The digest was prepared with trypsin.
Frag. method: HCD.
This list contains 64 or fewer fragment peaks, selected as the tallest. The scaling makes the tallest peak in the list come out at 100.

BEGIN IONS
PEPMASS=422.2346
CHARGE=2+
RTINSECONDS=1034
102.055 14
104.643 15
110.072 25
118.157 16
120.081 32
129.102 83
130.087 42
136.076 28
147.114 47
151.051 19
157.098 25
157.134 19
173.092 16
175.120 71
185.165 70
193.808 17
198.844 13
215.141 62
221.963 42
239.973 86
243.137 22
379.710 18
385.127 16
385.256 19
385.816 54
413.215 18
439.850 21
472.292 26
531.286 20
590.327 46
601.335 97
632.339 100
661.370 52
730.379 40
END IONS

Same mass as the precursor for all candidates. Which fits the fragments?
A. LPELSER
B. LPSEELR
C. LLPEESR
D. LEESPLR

D (LEESPLR).

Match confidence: confident
Peaks accounted for: 102.055: imm(E), 175.120: y1, 215.141: a2, 243.137: b2, 385.256: y3, 472.292: y4, 601.335: y5, 730.379: y6